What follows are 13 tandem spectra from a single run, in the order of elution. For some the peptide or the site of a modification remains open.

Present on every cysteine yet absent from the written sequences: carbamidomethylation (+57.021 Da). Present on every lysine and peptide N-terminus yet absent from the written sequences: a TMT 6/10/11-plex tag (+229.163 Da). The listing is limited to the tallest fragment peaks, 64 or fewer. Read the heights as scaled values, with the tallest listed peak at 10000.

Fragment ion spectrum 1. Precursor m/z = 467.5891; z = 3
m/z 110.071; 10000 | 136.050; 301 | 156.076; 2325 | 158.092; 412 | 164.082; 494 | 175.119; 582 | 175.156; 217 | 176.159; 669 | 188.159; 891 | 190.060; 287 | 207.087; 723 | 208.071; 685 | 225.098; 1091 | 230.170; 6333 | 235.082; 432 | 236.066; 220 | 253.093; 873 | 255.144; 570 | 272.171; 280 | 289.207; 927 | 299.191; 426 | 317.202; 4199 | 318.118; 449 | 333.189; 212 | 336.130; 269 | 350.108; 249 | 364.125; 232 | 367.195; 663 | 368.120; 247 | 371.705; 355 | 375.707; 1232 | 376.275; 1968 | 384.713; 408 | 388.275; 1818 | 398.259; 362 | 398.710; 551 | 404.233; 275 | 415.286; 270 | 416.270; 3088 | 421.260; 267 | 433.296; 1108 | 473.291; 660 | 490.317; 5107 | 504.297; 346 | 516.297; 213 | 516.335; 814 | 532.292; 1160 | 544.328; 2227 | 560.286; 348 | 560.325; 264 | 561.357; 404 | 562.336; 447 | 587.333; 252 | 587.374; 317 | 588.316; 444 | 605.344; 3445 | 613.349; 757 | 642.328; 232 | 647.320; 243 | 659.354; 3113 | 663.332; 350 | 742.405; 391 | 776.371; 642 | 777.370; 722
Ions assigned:
y_1: 376.275
y_2: 490.317
y_3: 605.344
y_4: 742.405
y_4++: 371.705
b_1: 317.202
b_2: 416.270
b_3: 544.328
b_4: 659.354
b_5++: 398.710
y_2-NH3: 473.291
y_3-H2O: 587.333
y_3-NH3: 588.316
b_2-H2O: 398.259
b_4-NH3: 642.328
a_1: 289.207
a_2: 388.275
a_3: 516.335
int(N(deam)H-CO): 225.098
int(N(deam)H): 253.093
int(N(deam)HN(deam)): 368.120
Imm-H: 110.071
cleaved tag: 230.170
Suggested sequence: SVQN(deam)HN(deam)NK [99%]
Chemical formula: C53[13C]8H99N15[15N]2O20 | Explained intensity: 69% | Bond coverage: 7 of 7 | Residues the ladder does not order: none

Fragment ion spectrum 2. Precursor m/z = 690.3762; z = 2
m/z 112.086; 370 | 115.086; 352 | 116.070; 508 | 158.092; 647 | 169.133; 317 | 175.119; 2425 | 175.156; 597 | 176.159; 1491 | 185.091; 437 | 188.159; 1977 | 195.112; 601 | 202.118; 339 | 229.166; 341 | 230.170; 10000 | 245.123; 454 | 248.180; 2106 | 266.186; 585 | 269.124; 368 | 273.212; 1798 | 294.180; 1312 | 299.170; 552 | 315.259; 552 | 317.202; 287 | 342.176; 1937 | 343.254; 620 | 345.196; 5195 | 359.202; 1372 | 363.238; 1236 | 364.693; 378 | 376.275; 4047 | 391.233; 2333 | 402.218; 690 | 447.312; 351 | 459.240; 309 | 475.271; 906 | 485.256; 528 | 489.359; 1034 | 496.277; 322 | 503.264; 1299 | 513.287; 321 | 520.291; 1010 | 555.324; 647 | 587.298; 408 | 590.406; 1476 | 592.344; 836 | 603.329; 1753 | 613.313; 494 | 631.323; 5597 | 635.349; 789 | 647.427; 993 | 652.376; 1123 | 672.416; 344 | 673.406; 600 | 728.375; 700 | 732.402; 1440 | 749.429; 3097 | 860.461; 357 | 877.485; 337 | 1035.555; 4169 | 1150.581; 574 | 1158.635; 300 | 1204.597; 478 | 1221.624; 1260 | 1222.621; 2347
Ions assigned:
y_1: 175.119
y_3: 359.202
y_5: 555.324
y_6: 652.376
y_7: 749.429
y_8: 877.485
y_10: 1035.555
b_1: 345.196
b_2: 402.218
b_3: 503.264
b_4: 631.323
b_5: 728.375
y_1-NH3: 158.092
y_2-NH3: 245.123
y_3-NH3: 342.176
y_6-NH3: 635.349
y_7-NH3: 732.402
y_8-NH3: 860.461
b_3-H2O: 485.256
b_4-H2O: 613.313
a_1: 317.202
a_3: 475.271
a_4: 603.329
int(PS): 185.091
int(PP): 195.112
int(PPV): 294.180
int(PPPV): 391.233
Imm-R-NH3: 112.086
cleaved tag: 230.170
Suggested sequence: N(deam)GTQPPPVPSR [99%]
Chemical formula: C57[13C]4H99N16[15N]O19 | Explained intensity: 62% | Bond coverage: 8 of 10 | Residues the ladder does not order: P7-V8, P9-S10

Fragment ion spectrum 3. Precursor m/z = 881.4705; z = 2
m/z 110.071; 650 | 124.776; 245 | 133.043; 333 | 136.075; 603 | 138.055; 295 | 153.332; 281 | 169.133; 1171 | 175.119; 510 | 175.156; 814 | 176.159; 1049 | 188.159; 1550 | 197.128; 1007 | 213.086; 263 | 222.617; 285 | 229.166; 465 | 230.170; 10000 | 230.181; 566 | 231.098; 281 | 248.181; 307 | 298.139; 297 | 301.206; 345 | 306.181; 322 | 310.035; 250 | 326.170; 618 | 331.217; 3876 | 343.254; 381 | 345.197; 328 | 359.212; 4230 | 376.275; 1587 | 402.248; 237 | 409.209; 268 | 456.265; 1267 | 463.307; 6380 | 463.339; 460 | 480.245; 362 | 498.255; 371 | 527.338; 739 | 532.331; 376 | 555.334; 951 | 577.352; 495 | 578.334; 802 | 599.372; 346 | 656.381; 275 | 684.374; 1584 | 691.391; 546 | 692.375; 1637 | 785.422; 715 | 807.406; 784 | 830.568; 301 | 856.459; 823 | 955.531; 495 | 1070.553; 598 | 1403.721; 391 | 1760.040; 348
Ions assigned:
y_1: 376.275
y_2: 463.307
y_3: 578.334
y_4: 692.375
y_5: 807.406
y_11: 1403.721
b_1: 359.212
b_2: 456.265
b_3: 555.334
b_4: 684.374
b_5: 785.422
b_6: 856.459
b_7: 955.531
b_8: 1070.553
a_1: 331.217
a_3: 527.338
a_4: 656.381
int(PV-CO): 169.133
int(PV): 197.128
int(ET-H2O): 213.086
int(ET): 231.098
int(PVE): 326.170
int(PVETA): 498.255
cleaved tag: 230.170
Suggested sequence: EPVETAVDNN(deam)SK [90%]; alternatively EPVETAVDN(deam)NSK [5%]
The doubt is over which residue is modified.
Chemical formula: C69[13C]8H126N16[15N]2O28 | Explained intensity: 75% | Bond coverage: 11 of 11 | Residues the ladder does not order: none

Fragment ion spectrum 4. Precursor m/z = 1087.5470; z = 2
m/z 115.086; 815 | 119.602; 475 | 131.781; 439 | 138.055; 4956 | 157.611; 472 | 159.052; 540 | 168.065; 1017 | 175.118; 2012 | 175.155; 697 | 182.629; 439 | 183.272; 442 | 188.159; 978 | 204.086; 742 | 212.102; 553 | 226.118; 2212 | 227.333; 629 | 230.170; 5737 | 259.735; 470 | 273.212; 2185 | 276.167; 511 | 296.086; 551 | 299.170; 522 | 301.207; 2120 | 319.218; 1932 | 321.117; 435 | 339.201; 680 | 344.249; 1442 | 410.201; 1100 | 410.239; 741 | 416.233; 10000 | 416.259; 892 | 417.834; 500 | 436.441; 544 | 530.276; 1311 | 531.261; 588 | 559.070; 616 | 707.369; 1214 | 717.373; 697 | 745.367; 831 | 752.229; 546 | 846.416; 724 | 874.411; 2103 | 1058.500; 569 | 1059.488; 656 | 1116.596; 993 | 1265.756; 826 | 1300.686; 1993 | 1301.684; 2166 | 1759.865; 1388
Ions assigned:
y_1: 175.118
y_2: 276.167
y_7: 707.369
y_11: 1116.596
y_13: 1300.686
b_1: 301.207
b_2: 416.233
b_3: 530.276
b_5: 745.367
b_6: 874.411
b_8: 1058.500
a_1: 273.212
a_5: 717.373
a_6: 846.416
int(PQL): 339.201
int(PSPQ): 410.201
int(PQLA): 410.239
cleaved tag: 230.170
y_13 isotope: 1301.684
Suggested sequence: AN(deam)NSQEPSPQLASSVASTR [95%]
Chemical formula: C86[13C]4H149N26[15N]O35 | Explained intensity: 58% | Bond coverage: 9 of 18 | Residues the ladder does not order: S4-Q5, P7-S8, P9-A12, S13-S17

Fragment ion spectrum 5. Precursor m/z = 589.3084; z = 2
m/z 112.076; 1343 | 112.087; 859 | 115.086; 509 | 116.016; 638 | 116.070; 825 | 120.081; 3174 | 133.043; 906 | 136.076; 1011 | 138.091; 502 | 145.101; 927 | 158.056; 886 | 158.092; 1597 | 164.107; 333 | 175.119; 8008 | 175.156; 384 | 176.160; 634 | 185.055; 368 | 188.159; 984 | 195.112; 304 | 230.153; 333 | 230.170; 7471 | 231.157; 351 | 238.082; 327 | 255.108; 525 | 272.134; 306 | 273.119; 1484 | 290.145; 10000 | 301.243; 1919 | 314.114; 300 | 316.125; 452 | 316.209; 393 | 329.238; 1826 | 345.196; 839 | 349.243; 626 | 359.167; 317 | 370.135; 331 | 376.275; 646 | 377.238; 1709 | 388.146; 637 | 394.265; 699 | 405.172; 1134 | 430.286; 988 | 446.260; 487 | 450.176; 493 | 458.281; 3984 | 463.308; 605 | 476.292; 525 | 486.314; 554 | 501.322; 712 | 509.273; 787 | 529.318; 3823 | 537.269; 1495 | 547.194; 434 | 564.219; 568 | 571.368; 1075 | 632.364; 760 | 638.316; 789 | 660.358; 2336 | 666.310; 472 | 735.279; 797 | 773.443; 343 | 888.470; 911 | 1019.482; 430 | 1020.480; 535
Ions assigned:
y_1: 175.119
y_2: 290.145
y_3: 405.172
b_1: 329.238
b_2: 458.281
b_3: 529.318
b_4: 660.358
b_5: 773.443
b_6: 888.470
y_1-NH3: 158.092
y_2-H2O: 272.134
y_2-NH3: 273.119
y_3-NH3: 388.146
a_1: 301.243
a_2: 430.286
a_3: 501.322
a_4: 632.364
Imm-R-NH3: 112.087
cleaved tag: 230.170
Suggested sequence: VEAMLN(deam)DR [99%]
Chemical formula: C46[13C]4H85N12[15N]O17S | Explained intensity: 61% | Bond coverage: 7 of 7 | Residues the ladder does not order: none

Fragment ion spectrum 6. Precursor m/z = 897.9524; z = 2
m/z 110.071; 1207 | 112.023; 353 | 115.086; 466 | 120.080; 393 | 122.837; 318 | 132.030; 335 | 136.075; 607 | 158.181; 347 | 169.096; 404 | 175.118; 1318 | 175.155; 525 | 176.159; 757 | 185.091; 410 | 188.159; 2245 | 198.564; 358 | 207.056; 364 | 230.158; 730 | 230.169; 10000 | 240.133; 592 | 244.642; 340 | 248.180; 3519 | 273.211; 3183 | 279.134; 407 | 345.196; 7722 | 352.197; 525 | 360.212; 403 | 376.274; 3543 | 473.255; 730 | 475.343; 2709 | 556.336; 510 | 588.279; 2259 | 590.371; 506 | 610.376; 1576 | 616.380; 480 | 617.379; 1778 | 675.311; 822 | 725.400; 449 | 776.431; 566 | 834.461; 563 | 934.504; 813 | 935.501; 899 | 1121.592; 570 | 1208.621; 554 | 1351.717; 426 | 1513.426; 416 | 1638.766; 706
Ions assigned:
y_1: 376.274
y_2: 475.343
y_3: 590.371
y_5: 776.431
y_7: 934.504
b_1: 345.196
b_2: 473.255
b_3: 588.279
b_4: 675.311
cleaved tag: 230.169
y_7 isotope: 935.501
Suggested sequence: N(deam)QN(deam)SWGTGEDVK [98%]
Chemical formula: C71[13C]8H121N17[15N]2O28 | Explained intensity: 52% | Bond coverage: 9 of 11 | Residues the ladder does not order: G6-T7, G8-E9

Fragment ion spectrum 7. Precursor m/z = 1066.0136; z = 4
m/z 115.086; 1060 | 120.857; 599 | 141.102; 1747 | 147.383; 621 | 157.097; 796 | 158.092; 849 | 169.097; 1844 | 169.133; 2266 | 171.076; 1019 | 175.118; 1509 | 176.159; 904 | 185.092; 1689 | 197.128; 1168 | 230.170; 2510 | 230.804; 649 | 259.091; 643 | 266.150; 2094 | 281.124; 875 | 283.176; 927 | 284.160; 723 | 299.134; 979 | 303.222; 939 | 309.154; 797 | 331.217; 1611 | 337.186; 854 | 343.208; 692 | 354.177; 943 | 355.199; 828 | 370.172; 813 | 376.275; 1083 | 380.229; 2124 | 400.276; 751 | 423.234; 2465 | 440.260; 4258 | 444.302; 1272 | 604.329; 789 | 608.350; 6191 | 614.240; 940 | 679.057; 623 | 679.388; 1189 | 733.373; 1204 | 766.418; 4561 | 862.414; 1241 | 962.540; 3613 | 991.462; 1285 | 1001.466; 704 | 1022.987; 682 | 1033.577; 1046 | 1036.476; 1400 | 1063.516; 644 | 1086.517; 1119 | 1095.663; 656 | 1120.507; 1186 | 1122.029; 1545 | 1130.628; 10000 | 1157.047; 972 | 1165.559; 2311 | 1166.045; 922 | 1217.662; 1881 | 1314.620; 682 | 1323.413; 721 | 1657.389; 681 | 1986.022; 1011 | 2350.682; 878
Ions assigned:
y_1: 175.118
y_3: 343.208
y_4: 440.260
y_6: 608.350
y_7: 679.388
y_8: 766.418
y_10: 962.540
y_11: 1033.577
y_12: 1130.628
y_13: 1217.662
b_1: 331.217
b_2: 444.302
b_3: 604.329
b_4: 733.373
b_5: 862.414
b_6: 991.462
b_7: 1120.507
b_16++: 1036.476
y_1-NH3: 158.092
y_4-NH3: 423.234
a_1: 303.222
int(PA-CO): 141.102
int(SP-CO): 157.097
int(PA): 169.097
int(PV-CO): 169.133
int(SP): 185.092
int(PV): 197.128
int(EE): 259.091
int(PAP): 266.150
int(PSN-H2O): 281.124
int(PVS): 284.160
int(PSN): 299.134
int(APAP): 337.186
int(PQQ): 354.177
int(VASP): 355.199
int(PSNA): 370.172
int(PSNAED): 614.240
cleaved tag: 230.170
Suggested sequence: TLCEEEEEGQGRPQQAVASPSNAEDTSPAPVSAPAPPAR with an M+1 precursor [35%]; alternatively TLCEEEEEGQ(deam)GRPQQAVASPSNAEDTSPAPVSAPAPPAR [15%]; alternatively TLCEEEEEGQGRPQQ(deam)AVASPSNAEDTSPAPVSAPAPPAR [15%]; alternatively TLCEEEEEGQGRPQ(deam)QAVASPSNAEDTSPAPVSAPAPPAR [15%]

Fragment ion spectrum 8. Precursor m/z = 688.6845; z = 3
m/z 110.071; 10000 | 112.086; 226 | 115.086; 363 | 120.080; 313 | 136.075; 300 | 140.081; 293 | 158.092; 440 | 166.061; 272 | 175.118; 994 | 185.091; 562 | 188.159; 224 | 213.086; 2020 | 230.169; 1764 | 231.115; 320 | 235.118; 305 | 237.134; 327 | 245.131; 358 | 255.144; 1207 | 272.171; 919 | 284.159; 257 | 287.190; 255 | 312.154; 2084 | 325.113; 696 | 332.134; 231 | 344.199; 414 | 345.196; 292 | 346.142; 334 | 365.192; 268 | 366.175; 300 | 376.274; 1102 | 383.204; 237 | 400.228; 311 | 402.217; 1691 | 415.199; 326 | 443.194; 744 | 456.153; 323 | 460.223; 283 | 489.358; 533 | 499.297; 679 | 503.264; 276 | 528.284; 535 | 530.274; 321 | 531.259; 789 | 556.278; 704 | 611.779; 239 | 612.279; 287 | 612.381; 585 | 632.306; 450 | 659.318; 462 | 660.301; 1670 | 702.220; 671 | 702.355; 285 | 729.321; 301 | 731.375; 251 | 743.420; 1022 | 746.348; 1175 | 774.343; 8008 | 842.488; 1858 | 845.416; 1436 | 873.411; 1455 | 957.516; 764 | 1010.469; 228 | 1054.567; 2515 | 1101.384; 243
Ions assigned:
y_1: 175.118
y_2: 272.171
y_3: 400.228
y_4: 499.297
y_5: 612.381
y_6: 743.420
y_7: 842.488
y_8: 957.516
y_9: 1054.567
b_1: 287.190
b_2: 402.217
b_3: 530.274
b_4: 659.318
b_5: 774.343
b_6: 873.411
b_7: 1010.469
b_9++: 611.779
y_1-NH3: 158.092
y_2-NH3: 255.144
y_3-NH3: 383.204
a_5: 746.348
a_6: 845.416
int(PD-CO): 185.091
int(PD): 213.086
int(VM): 231.115
int(HP): 235.118
int(VH): 237.134
int(ML): 245.131
int(PDV): 312.154
int(VML): 344.199
int(DVM): 346.142
int(PDVM): 443.194
int(PDVML): 556.278
Imm-H: 110.071
Imm-R-NH3: 112.086
cleaved tag: 230.169
b_9++ isotope: 612.279
Suggested sequence: GDQEN(deam)VHPDVMLVQPR [80%]; alternatively GDQ(deam)ENVHPDVMLVQPR [20%]
The doubt is over which residue is modified.

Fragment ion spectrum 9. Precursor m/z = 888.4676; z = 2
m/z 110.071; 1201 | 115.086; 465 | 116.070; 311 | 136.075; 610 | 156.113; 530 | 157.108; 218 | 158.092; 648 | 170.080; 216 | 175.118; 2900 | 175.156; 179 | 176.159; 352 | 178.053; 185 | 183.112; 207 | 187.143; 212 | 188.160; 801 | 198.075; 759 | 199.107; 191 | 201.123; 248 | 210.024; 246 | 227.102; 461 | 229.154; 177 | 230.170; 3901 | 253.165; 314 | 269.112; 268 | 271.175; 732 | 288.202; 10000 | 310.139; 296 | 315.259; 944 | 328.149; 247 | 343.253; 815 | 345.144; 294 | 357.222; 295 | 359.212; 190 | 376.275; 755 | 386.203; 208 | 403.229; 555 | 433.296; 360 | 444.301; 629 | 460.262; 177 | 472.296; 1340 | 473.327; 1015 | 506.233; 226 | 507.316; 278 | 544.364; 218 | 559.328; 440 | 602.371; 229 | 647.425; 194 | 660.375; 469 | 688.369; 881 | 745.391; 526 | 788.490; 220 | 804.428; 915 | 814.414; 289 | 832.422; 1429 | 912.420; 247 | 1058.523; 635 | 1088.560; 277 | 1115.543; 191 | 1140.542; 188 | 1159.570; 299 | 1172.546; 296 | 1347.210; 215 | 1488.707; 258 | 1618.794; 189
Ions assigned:
y_1: 175.118
y_2: 288.202
y_3: 403.229
y_10: 1088.560
b_1: 343.253
b_2: 472.296
b_3: 559.328
b_4: 688.369
b_5: 745.391
b_6: 832.422
b_8: 1058.523
b_9: 1159.570
y_1-H2O: 157.108
y_1-NH3: 158.092
y_2-NH3: 271.175
y_3-NH3: 386.203
b_6-H2O: 814.414
a_1: 315.259
a_2: 444.301
a_4: 660.375
a_6: 804.428
int(PE-CO): 199.107
int(PE): 227.102
int(PET-H2O): 310.139
int(PET): 328.149
cleaved tag: 230.170
Suggested sequence: LESEGSPETLTN(deam)LR [99%]
Chemical formula: C72[13C]4H127N18[15N]O29 | Explained intensity: 69% | Bond coverage: 11 of 13 | Residues the ladder does not order: P7-E8, L10-T11

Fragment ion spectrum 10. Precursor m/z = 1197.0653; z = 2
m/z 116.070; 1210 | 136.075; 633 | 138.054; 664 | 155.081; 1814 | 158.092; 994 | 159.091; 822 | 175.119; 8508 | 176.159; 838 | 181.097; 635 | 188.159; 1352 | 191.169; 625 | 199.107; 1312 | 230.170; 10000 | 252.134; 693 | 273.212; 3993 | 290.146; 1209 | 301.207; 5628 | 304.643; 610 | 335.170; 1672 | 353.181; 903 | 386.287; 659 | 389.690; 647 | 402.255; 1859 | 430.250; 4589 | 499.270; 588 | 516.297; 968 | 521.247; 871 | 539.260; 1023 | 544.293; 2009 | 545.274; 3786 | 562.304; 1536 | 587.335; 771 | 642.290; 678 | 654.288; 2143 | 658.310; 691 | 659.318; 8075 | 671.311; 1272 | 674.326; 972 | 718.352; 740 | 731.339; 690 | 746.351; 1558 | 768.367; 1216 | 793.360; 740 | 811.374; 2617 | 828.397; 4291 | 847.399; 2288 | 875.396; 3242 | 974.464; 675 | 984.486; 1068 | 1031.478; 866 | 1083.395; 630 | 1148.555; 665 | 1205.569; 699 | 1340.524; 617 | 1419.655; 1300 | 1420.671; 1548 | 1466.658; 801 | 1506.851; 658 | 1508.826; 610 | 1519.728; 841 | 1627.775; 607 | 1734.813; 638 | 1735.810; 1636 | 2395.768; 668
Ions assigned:
y_1: 175.119
y_2: 290.146
y_5: 674.326
y_6: 731.339
y_7: 828.397
y_9: 984.486
y_14: 1419.655
y_17: 1734.813
b_1: 301.207
b_2: 430.250
b_3: 544.293
b_4: 659.318
b_5: 746.351
b_6: 875.396
b_7: 974.464
b_8: 1031.478
b_13: 1466.658
y_1-NH3: 158.092
y_7-NH3: 811.374
b_4-NH3: 642.290
a_1: 273.212
a_2: 402.255
a_3: 516.297
a_5: 718.352
a_6: 847.399
int(PG): 155.081
int(PT-H2O): 181.097
int(PT): 199.107
int(PGP): 252.134
int(PGPT): 353.181
int(PGPTW): 539.260
int(PGPTWD): 654.288
Imm-Y: 136.075
Imm-W: 159.091
cleaved tag: 230.170
Suggested sequence: AENN(deam)SEVGASGYGVPGPTWDR [65%]; alternatively AEN(deam)NSEVGASGYGVPGPTWDR [35%]
The doubt is over which residue is modified.

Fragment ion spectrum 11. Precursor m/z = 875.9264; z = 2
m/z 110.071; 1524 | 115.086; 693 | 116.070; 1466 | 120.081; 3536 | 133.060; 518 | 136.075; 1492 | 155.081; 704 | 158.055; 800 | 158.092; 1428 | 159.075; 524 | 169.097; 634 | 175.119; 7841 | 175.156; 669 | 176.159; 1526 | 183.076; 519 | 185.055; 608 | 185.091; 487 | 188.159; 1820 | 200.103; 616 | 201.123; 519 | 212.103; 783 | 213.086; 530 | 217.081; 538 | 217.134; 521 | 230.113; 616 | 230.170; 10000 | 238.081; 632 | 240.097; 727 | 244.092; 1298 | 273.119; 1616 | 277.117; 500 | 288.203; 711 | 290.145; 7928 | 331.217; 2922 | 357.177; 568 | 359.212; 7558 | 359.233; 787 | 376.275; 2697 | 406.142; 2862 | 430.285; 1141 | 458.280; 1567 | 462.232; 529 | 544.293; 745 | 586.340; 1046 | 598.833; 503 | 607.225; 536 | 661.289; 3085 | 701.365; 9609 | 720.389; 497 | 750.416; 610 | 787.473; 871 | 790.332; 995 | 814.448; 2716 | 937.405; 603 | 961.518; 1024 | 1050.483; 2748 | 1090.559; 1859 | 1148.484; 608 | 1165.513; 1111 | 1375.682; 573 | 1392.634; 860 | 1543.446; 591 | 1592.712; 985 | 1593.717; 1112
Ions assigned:
y_1: 175.119
y_2: 290.145
y_6: 661.289
y_7: 790.332
y_8: 937.405
y_9: 1050.483
y_10: 1165.513
y_12: 1392.634
b_1: 359.212
b_2: 458.280
b_3: 586.340
b_4: 701.365
b_5: 814.448
b_6: 961.518
b_7: 1090.559
y_1-NH3: 158.092
y_2-NH3: 273.119
y_10-NH3: 1148.484
a_1: 331.217
a_2: 430.285
int(AQ): 200.103
int(QD): 244.092
int(FE): 277.117
int(QDL): 357.177
Imm-F: 120.081
cleaved tag: 230.170
Suggested sequence: EVQDLFEAQGN(deam)DR [98%]
Chemical formula: C71[13C]4H116N19[15N]O28 | Explained intensity: 69% | Bond coverage: 9 of 12 | Residues the ladder does not order: A8-N11

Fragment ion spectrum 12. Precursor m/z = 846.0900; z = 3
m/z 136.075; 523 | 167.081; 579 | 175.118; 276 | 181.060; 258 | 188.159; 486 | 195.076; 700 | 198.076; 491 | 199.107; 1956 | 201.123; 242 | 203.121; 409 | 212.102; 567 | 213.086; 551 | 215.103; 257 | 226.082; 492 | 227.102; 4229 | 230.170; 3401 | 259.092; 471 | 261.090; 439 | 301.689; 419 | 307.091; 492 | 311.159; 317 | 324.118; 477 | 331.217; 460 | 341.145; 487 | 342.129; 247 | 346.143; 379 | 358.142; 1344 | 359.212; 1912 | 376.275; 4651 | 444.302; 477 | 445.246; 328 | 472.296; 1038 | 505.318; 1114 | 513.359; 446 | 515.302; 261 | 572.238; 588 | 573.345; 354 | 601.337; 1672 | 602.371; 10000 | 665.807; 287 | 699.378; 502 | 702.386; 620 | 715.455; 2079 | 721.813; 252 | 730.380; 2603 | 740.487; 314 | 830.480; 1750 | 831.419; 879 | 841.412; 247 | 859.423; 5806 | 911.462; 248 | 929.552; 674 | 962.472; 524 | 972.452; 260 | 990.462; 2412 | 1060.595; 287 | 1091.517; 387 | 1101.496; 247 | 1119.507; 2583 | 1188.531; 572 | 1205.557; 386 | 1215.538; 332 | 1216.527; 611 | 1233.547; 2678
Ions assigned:
y_1: 376.275
y_2: 505.318
y_3: 602.371
y_3++: 301.689
y_4: 715.455
y_5: 830.480
y_6: 929.552
b_1: 359.212
b_2: 472.296
b_3: 601.337
b_4: 730.380
b_5: 859.423
b_6: 990.462
b_7: 1119.507
b_8: 1233.547
b_5-H2O: 841.412
b_6-H2O: 972.452
b_7-H2O: 1101.496
b_8-H2O: 1215.538
b_8-NH3: 1216.527
a_1: 331.217
a_2: 444.302
a_3: 573.345
a_4: 702.386
a_6: 962.472
a_7: 1091.517
a_8: 1205.557
int(PE-CO): 199.107
int(NP): 212.102
int(VD): 215.103
int(PE): 227.102
int(EE): 259.092
int(EM): 261.090
int(ENP): 341.145
cleaved tag: 230.170
Suggested sequence: EIEEEMENPEM(ox)VDLPEK with an M+1 precursor [85%]
Chemical formula: C102[13C]8H177N21[15N]2O40S2 | Explained intensity: 81% | Bond coverage: 14 of 16 | Residues the ladder does not order: P9-M11

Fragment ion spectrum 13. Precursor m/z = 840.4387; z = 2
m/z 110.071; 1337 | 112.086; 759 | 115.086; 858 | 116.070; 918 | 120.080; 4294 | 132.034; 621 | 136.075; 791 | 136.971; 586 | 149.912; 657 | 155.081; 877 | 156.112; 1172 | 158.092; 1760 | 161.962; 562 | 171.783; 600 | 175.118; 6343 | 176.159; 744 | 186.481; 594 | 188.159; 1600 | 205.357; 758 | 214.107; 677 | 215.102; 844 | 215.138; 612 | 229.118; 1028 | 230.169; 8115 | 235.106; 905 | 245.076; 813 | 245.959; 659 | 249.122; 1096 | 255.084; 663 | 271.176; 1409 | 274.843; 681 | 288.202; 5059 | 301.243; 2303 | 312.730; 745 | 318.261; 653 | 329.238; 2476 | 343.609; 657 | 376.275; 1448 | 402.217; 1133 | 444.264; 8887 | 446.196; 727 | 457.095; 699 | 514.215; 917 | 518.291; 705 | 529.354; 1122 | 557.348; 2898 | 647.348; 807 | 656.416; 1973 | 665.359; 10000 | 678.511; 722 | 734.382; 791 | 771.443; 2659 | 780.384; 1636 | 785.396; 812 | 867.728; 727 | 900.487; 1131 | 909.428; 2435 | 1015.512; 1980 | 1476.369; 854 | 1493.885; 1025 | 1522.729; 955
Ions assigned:
y_1: 175.118
y_2: 288.202
y_4: 518.291
y_5: 665.359
y_6: 780.384
y_7: 909.428
b_1: 329.238
b_2: 444.264
b_3: 557.348
b_4: 656.416
b_5: 771.443
b_6: 900.487
b_7: 1015.512
y_1-NH3: 158.092
y_2-NH3: 271.176
y_5-H2O: 647.348
a_1: 301.243
a_3: 529.354
int(VD): 215.102
int(DL): 229.118
int(DE): 245.076
int(FT): 249.122
Imm-R-NH3: 112.086
Imm-F: 120.080
cleaved tag: 230.169
Suggested sequence: VDLVDEN(deam)FTELR [99%]
Chemical formula: C71[13C]4H119N16[15N]O26 | Explained intensity: 71% | Bond coverage: 10 of 11 | Residues the ladder does not order: T9-E10

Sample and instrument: Sample from Homo sapiens. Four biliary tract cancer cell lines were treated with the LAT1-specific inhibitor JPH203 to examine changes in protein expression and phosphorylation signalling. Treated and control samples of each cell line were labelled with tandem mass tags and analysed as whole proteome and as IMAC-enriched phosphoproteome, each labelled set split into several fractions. Experimental condition: strain: KKU-100; material: biliary tract cancer cells; extract: whole proteome. Proteins were proteolysed with trypsin. Data acquired on Q Exactive.